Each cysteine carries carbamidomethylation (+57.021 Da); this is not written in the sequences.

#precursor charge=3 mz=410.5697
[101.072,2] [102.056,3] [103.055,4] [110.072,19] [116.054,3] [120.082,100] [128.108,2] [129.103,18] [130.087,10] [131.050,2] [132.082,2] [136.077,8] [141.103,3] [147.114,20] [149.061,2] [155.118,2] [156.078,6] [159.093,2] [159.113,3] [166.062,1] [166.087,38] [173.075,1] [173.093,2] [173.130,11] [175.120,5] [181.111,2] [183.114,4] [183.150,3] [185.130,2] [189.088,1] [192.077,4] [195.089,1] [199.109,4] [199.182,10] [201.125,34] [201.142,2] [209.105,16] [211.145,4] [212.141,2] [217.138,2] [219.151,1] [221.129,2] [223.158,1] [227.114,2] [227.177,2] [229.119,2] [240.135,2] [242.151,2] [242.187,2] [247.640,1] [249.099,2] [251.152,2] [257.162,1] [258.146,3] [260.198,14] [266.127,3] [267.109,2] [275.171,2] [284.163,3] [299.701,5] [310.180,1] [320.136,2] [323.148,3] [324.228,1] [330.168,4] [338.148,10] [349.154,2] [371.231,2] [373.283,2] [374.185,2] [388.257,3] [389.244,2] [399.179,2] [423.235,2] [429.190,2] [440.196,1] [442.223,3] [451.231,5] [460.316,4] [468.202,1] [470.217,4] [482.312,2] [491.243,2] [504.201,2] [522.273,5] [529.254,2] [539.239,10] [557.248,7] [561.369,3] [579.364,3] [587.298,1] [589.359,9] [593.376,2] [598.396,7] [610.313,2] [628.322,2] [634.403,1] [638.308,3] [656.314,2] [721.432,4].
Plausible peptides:
* AEHIAFTSIIK, 95%
Modifications: none
Molecular formula: C57H92N14O16
Precursor error: +4.6 ppm
Explained intensity: 41%
Bonds covered: 8 of 10
Organism: Candida albicans
Order not fixed by the main ion series: A1-H3
Identified fragments: imm(F) 120.082, y1 147.114, imm(H) 110.072, y1-18 129.103, y2 260.198, b3 338.148, y1-17 130.087, b5 522.273, b4 451.231, y4 460.316, imm(E) 102.056, y5 561.369, a2 173.093, y3 373.283, b3-18 320.136, y2-18 242.187, a4 423.235

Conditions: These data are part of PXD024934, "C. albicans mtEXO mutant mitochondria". Source species: Candida albicans. Protease for the digest: trypsin. MS/MS on LTQ Orbitrap Elite, fragmentation by HCD.